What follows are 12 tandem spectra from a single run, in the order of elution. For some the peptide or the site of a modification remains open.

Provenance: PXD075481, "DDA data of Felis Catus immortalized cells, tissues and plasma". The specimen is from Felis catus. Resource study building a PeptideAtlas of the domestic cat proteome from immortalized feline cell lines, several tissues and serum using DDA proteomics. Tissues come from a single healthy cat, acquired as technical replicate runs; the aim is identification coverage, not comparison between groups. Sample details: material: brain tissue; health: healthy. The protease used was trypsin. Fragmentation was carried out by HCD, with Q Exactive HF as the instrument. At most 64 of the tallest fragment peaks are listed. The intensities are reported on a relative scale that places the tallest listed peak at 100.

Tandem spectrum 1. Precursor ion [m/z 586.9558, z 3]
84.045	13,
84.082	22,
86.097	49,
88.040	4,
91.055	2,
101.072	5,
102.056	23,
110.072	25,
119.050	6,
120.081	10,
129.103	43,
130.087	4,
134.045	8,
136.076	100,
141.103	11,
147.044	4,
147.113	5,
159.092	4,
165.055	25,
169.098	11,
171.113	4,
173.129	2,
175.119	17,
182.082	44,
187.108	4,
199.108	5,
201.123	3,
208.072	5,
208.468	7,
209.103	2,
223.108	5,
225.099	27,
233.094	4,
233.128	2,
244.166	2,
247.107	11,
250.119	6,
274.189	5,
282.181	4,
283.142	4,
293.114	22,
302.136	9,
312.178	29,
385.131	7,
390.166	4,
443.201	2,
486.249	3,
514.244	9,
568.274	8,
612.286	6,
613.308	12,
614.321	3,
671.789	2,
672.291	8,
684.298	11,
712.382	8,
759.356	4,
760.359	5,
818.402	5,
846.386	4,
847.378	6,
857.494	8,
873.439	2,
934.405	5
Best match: AAYHAVVLSYGAEDHR (99%)
Organism: Felis catus | Observed mass: 1757.846 Da | Stretches of unproven order: A1-H4, G11-D14
Interpreted peaks: imm(E-H2O) = 84.045 | imm(L/I) = 86.097 | imm(D) = 88.040 | imm(E) = 102.056 | imm(H) = 110.072 | imm(Y) = 136.076 | y1 = 175.119 | y2 = 312.178 | b4 = 443.201 | a5 = 486.249 | b5 = 514.244 | b6 = 613.308 | y11-H2O²⁺ = 614.321 | y6 = 684.298 | b7 = 712.382 | y7 = 847.378 | y8 = 934.405

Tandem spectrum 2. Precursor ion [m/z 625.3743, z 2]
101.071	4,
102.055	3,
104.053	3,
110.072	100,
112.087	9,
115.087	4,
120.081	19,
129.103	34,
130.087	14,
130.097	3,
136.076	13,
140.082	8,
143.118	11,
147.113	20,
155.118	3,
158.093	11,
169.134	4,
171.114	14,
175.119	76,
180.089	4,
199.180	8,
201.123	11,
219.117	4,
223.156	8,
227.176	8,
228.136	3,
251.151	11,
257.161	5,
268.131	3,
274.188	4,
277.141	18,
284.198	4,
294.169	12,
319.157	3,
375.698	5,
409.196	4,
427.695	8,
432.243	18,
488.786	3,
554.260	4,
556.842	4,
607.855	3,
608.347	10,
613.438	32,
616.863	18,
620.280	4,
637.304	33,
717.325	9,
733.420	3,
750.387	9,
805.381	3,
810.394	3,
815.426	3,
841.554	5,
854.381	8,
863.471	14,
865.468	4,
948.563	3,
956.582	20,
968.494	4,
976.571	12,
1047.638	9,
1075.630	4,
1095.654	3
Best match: HRDIDILIVR (99%)
Organism: Felis catus | Observed mass: 1248.734 Da | Stretches of unproven order: I4-D5
Interpreted peaks: imm(H) = 110.072 | imm(R-NH3) = 112.087 | y1-NH3 = 158.093 | y1 = 175.119 | int. IL-CO = 199.180 | int. IL = 227.176 | y2-NH3 = 257.161 | y2 = 274.188 | b2-NH3 = 277.141 | b2 = 294.169 | b5²⁺ = 319.157 | b6²⁺ = 375.698 | b3 = 409.196 | b7²⁺ = 432.243 | b8²⁺ = 488.786 | y9²⁺ = 556.842 | y5 = 613.438 | prec-NH3²⁺ = 616.863 | b5-NH3 = 620.280 | b5 = 637.304 | b6 = 750.387 | y7 = 841.554 | b7 = 863.471 | a8 = 948.563 | y8 = 956.582 | b8 = 976.571 | a9 = 1047.638 | b9 = 1075.630 | y9-NH3 = 1095.654

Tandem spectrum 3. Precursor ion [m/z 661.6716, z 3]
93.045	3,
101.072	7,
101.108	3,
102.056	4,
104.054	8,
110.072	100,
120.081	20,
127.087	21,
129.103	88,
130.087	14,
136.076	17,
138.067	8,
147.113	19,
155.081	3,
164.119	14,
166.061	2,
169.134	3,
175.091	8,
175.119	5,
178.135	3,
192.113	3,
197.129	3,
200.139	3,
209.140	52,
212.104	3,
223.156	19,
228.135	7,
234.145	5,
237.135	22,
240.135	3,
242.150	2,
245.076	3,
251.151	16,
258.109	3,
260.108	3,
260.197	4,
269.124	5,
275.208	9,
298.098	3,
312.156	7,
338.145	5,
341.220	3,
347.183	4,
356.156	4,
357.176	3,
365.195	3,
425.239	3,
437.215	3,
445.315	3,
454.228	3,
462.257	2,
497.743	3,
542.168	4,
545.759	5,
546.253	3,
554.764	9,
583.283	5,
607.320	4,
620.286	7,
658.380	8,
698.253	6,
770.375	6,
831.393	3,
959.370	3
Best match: HLNLEYHSNMIADAVKK (99%)
Organism: Felis catus | Observed mass: 1981.993 Da | Stretches of unproven order: H1-L2, L4-E5, I11-D13, A14-V15
Interpreted peaks: imm(K) = 101.108 | imm(E) = 102.056 | imm(M) = 104.054 | imm(H) = 110.072 | y1-H2O = 129.103 | y1-NH3 = 130.087 | imm(Y) = 136.076 | y1 = 147.113 | int. LN-CO = 200.139 | int. LN = 228.135 | b2 = 251.151 | int. ADA = 258.109 | y2 = 275.208 | int. LNL = 341.220 | b3-H2O = 347.183 | int. NLE = 357.176 | b3 = 365.195 | y4 = 445.315 | b7²⁺ = 454.228 | b8²⁺ = 497.743 | b9-H2O²⁺ = 545.759 | b9-NH3²⁺ = 546.253 | b9²⁺ = 554.764 | b5 = 607.320 | b10²⁺ = 620.286 | b6 = 770.375

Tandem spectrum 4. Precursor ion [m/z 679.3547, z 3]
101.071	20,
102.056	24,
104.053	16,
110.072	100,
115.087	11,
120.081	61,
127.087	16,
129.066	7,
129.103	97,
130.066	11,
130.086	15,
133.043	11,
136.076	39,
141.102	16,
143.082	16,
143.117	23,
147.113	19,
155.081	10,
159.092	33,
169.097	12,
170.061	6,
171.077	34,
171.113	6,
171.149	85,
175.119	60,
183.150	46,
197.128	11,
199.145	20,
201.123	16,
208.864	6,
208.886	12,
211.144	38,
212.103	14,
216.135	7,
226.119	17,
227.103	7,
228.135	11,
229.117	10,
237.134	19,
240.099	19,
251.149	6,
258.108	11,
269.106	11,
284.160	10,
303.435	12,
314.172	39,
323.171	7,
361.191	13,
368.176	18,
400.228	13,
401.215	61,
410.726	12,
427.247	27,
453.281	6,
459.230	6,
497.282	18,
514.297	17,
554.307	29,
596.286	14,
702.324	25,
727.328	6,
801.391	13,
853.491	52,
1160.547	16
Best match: LPLWQQAC[Carbamidomethyl]ADPNKIPER (90%)
Organism: Felis catus | Observed mass: 2035.042 Da | Stretches of unproven order: L1-P2, L3-D10, P11-K13, P15-E16
Interpreted peaks: imm(Q) = 101.071 | imm(E) = 102.056 | imm(C(cam)) = 133.043 | imm(W) = 159.092 | y1 = 175.119 | a2 = 183.150 | b2 = 211.144 | y3 = 401.215 | y7²⁺ = 427.247 | int. PNKI = 453.281 | y4 = 514.297 | y7 = 853.491

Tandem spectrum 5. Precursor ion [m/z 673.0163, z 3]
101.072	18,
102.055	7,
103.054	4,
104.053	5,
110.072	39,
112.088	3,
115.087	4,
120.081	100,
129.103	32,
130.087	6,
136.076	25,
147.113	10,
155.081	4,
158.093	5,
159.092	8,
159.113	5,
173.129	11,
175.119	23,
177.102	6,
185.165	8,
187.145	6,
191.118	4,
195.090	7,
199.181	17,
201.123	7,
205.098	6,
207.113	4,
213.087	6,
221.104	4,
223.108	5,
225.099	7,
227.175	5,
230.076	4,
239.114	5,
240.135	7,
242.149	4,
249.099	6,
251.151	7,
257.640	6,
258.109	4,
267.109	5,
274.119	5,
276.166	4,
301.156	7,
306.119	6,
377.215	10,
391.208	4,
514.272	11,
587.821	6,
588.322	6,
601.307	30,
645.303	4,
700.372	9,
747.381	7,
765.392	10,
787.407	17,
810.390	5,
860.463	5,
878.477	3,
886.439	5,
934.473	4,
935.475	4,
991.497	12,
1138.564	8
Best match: LLQEHGSIFGFSVSHTTR selected as M+1 (90%)
Observed mass: 2016.027 Da (M+1 peak) | Stretches of unproven order: Q3-S7
Interpreted peaks: imm(Q) = 101.072 | imm(E) = 102.055 | imm(H) = 110.072 | imm(R-NH3) = 112.088 | imm(F) = 120.081 | y1-NH3 = 158.093 | int. SI-CO = 173.129 | y1 = 175.119 | int. FG-CO = 177.102 | a2 = 199.181 | int. SI = 201.123 | int. FG = 205.098 | int. HT-H2O = 221.104 | int. SH = 225.099 | b2 = 227.175 | int. HT = 239.114 | int. LQ = 242.149 | int. EH-H2O = 249.099 | y4²⁺ = 257.640 | int. QE = 258.109 | int. EH = 267.109 | y2 = 276.166 | y5²⁺ = 301.156 | y3 = 377.215 | y4 = 514.272 | y5 = 601.307 | y6 = 700.372 | b7-H2O = 747.381 | b7 = 765.392 | y7 = 787.407 | b8-H2O = 860.463 | b8 = 878.477 | y16-H2O²⁺ = 886.439 | y8 = 934.473 | y8+i = 935.475 | y9 = 991.497 | y10 = 1138.564

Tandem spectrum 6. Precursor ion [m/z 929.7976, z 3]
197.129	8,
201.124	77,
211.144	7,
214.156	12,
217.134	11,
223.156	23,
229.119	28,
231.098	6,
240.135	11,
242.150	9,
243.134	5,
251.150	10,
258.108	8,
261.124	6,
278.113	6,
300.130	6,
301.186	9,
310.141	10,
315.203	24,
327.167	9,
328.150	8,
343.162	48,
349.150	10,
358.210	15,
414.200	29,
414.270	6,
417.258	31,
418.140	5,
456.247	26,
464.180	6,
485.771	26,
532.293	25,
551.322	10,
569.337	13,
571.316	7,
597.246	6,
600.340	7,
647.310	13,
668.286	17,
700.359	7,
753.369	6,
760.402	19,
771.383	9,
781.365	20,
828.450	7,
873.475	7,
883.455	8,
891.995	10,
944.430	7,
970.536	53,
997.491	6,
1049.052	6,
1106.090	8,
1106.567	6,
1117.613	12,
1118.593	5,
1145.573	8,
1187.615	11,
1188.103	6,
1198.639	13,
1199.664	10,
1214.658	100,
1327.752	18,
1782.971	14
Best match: DINAYNGQEPTEKLPFPIIDDKNR (99%)
Organism: Felis catus | Observed mass: 2786.371 Da | Stretches of unproven order: D1-I2, G7-E9, P10-K13, K22-R24
Interpreted peaks: a2 = 201.124 | int. LP = 211.144 | b2 = 229.119 | int. TE = 231.098 | int. QE = 258.108 | int. YN = 278.113 | int. NGQ = 300.130 | int. EPT-H2O = 310.141 | int. EPT = 328.150 | b3 = 343.162 | int. NAY = 349.150 | b4 = 414.200 | y3 = 417.258 | int. PTEK = 456.247 | y8²⁺ = 485.771 | y4 = 532.293 | y5 = 647.310 | y6 = 760.402 | y7 = 873.475 | y15²⁺ = 891.995 | y8 = 970.536 | y18²⁺ = 1049.052 | y19²⁺ = 1106.090 | y9 = 1117.613 | y20²⁺ = 1187.615 | y10 = 1214.658 | y11 = 1327.752 | y15 = 1782.971
Likely interfering peptide: HIDC[Carbamidomethyl]AAIYGNETEIGEALKENVGPGK, charge 3, m/z 929.12; its peaks: b2 = 251.150 | y3 = 301.186 | y4 = 358.210 | b5 = 597.246 | b6 = 668.286 | b7 = 781.365 | b8 = 944.430 | y12 = 1198.639

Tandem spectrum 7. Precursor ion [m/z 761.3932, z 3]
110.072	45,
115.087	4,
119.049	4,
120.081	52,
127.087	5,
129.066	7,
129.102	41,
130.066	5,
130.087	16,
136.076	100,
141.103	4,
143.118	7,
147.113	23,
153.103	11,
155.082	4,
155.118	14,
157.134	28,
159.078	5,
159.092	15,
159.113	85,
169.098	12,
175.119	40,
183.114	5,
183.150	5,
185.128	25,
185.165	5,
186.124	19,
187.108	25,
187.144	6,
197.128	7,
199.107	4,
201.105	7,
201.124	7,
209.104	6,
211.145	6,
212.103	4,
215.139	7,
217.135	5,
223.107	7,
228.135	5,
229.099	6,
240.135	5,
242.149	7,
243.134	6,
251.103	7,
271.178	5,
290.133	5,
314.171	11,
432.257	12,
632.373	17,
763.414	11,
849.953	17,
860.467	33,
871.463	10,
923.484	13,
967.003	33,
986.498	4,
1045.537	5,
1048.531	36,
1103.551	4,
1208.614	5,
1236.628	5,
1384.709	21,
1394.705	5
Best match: SVYSFSARPLAGGEPMSLGSLR (99%)
Organism: Felis catus | Observed mass: 2281.158 Da | Stretches of unproven order: S1-V2, S6-A11, G13-E14, S17-L18, G19-L21
Interpreted peaks: imm(F) = 120.081 | int. AG = 129.066 | imm(Y) = 136.076 | int. LA-CO = 157.134 | int. SA = 159.078 | a2 = 159.113 | b2-H2O = 169.098 | y1 = 175.119 | int. SL-H2O = 183.114 | int. PL-CO = 183.150 | int. LA = 185.128 | b2 = 187.108 | int. PM-CO = 201.105 | int. SL = 201.124 | int. PL = 211.145 | int. YS-CO = 223.107 | int. PM = 229.099 | int. LAG = 242.149 | int. YS = 251.103 | y2-NH3 = 271.178 | y4 = 432.257 | y6 = 632.373 | y7 = 763.414 | y17²⁺ = 849.953 | y8 = 860.467 | y18²⁺ = 923.484 | y19²⁺ = 967.003 | y20²⁺ = 1048.531 | y11 = 1103.551 | b12 = 1236.628

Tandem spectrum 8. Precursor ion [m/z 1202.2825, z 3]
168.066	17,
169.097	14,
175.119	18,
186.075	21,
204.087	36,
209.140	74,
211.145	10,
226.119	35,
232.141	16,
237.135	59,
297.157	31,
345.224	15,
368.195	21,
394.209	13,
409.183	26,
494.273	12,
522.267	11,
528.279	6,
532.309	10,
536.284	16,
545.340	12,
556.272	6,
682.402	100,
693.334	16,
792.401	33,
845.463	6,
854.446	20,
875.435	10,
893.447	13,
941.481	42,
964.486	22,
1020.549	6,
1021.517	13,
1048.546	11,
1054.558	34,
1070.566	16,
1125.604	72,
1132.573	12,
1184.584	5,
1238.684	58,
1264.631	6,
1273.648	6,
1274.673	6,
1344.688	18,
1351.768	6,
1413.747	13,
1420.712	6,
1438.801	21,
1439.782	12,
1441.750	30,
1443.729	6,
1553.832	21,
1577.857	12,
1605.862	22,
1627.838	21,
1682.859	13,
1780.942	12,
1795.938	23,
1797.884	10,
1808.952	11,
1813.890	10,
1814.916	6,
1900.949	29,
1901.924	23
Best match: HVGDLGNVTAGKDGVANVSMEDSLIALSGDHSIIGR (99%)
Observed mass: 3603.826 Da | Stretches of unproven order: H1-V2, G3-D4, G6-N7, K12-D13, G14-V15, A16-V18, S19-M20, G29-D30, S32-I33
Interpreted peaks: y1 = 175.119 | a2 = 209.140 | y2 = 232.141 | b2 = 237.135 | y3 = 345.224 | b4 = 409.183 | a5 = 494.273 | b5 = 522.267 | y5 = 545.340 | y6 = 682.402 | b7 = 693.334 | b8 = 792.401 | y8 = 854.446 | b9-H2O = 875.435 | b9 = 893.447 | y9 = 941.481 | b10 = 964.486 | b11 = 1021.517 | y10 = 1054.558 | y11 = 1125.604 | b12-NH3 = 1132.573 | y12 = 1238.684 | b13 = 1264.631 | y13 = 1351.768 | b15 = 1420.712 | y14 = 1438.801 | y15 = 1553.832 | y16 = 1682.859 | y18 = 1900.949

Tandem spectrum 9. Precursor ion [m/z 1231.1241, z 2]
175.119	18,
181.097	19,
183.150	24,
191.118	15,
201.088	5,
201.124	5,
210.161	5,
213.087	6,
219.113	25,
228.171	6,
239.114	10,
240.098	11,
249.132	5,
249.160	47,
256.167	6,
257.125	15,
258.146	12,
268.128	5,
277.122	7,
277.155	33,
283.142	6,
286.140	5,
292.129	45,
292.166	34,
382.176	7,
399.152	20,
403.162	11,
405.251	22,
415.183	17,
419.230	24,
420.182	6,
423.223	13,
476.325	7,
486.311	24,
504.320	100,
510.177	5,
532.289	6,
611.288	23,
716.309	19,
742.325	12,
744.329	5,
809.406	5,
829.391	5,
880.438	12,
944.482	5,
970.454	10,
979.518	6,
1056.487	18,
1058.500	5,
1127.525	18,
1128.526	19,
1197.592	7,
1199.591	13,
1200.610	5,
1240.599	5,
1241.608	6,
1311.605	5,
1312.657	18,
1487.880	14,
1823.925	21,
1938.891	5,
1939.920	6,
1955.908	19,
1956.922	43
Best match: AFYQQPDADIIGYVASEEAFVK (90%)
Organism: Felis catus | Observed mass: 2460.234 Da | Stretches of unproven order: A1-F2, P6-I10, G12-Y13, S16-K22
Interpreted peaks: a2 = 191.118 | b2 = 219.113 | y2-H2O = 228.171 | b3 = 382.176 | y7 = 809.406 | y8 = 880.438 | y9 = 979.518 | y11 = 1199.591 | y12 = 1312.657 | y17 = 1823.925

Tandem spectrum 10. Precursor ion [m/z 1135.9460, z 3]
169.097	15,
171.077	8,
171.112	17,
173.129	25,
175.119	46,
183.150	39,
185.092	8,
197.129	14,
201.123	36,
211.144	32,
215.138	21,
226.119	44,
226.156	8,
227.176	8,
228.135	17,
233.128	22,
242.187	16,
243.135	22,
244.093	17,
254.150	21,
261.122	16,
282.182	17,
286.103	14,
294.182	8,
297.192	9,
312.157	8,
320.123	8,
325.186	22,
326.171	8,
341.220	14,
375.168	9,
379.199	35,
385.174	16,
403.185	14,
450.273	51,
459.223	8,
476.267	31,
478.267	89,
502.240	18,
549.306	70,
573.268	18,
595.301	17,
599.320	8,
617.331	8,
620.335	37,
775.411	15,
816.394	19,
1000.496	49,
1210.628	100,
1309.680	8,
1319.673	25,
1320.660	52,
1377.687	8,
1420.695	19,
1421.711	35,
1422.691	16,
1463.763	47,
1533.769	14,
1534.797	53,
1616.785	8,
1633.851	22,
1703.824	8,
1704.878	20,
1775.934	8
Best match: SIFGDALLIDPLDKYPLAPGVPLPSPQDLMGR (90%)
Organism: Felis catus | Observed mass: 3404.816 Da | Stretches of unproven order: S1-I2, F3-L17, P19-G20, P22-L23, P24-S25, P26-D28, L29-G31
Interpreted peaks: a2 = 173.129 | y1 = 175.119 | b2 = 201.123 | int. APG = 226.119 | int. GDA = 244.093 | int. PGV = 254.150 | int. PLA = 282.182 | int. FGD = 320.123 | int. APGV = 325.186 | int. IDP = 326.171 | y4 = 476.267 | b6-H2O = 573.268 | int. PLDKY = 617.331 | y7 = 816.394 | y9 = 1000.496 | y11 = 1210.628 | y12 = 1309.680 | y14 = 1463.763 | y15 = 1534.797

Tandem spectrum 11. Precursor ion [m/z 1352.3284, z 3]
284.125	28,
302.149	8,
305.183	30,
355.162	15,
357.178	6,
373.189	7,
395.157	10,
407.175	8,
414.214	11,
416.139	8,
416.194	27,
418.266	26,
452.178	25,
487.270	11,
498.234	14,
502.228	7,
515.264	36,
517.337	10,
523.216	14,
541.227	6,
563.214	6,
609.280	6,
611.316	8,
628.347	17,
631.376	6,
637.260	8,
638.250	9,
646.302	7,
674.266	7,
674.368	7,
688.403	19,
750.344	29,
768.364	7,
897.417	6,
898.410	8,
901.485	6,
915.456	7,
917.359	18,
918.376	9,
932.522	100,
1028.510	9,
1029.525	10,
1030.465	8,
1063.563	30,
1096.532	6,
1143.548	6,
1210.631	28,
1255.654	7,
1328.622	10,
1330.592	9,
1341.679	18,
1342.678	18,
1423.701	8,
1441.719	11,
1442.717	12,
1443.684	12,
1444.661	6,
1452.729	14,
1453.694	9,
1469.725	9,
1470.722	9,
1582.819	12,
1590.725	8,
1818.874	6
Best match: EGPEGANLFIYHLPQEFGDQDLLQM[Oxidation]FMPFGNVVSAK (35%) or EGPEGANLFIYHLPQEFGDQDLLQMFM[Oxidation]PFGNVVSAK (25%)
The fragments leave the site open.
Observed mass: 4053.963 Da
Interpreted peaks, assuming the first: b3 = 284.125 | int. PFG = 302.149 | y3 = 305.183 | int. PQE = 355.162 | int. QDL = 357.178 | b4-H2O = 395.157 | int. IYH = 414.214 | int. GDQD = 416.139 | int. PFGN = 416.194 | b5-H2O = 452.178 | int. PQEF = 502.228 | int. PFGNV = 515.264 | b6-H2O = 523.216 | b6 = 541.227 | b7-H2O = 637.260 | b7-NH3 = 638.250 | b8-H2O = 750.344 | b8 = 768.364 | b9-H2O = 897.417 | y9-NH3 = 901.485 | b10 = 1028.510 | b12 = 1328.622 | b13-H2O = 1423.701 | b13 = 1441.719 | b13+i = 1442.717 | y13-H2O = 1453.694

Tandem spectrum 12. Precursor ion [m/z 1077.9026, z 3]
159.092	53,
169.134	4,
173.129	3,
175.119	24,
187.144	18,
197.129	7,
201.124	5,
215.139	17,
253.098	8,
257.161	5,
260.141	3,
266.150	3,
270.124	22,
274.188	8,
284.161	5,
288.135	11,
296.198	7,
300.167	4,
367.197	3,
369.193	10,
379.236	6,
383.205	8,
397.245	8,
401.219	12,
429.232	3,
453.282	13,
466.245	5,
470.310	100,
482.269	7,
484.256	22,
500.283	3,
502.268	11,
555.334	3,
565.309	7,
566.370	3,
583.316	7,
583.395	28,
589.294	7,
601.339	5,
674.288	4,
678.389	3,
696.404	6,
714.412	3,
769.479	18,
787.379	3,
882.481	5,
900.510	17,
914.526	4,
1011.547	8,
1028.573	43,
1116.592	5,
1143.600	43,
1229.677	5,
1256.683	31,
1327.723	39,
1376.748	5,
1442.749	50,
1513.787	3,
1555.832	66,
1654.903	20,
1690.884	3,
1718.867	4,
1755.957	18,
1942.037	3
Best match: IPDRPYSLFEGMAGAIHFLSDILVPETSR (90%)
Organism: Felis catus | Observed mass: 3230.686 Da | Stretches of unproven order: I1-R4, P5-I16, S20-D21, I22-V24, P25-S28
Interpreted peaks: y1 = 175.119 | b4 = 482.269 | y5 = 589.294 | y8 = 914.526 | y9-H2O = 1011.547 | y10 = 1116.592 | y11 = 1229.677 | y12 = 1376.748 | y13 = 1513.787 | b16 = 1718.867
Likely interfering peptide: TLWTVLDAIDQMWLPVVR, charge 2, m/z 1078.59; its peaks: b2 = 215.139 | y2 = 274.188 | b3 = 401.219 | y4 = 470.310 | b4 = 502.268 | y5 = 583.395 | b5 = 601.339 | y7 = 900.510 | y8 = 1028.573 | y9 = 1143.600 | y10 = 1256.683 | y11 = 1327.723 | y12 = 1442.749 | y13 = 1555.832 | y14 = 1654.903 | y15 = 1755.957 | y16 = 1942.037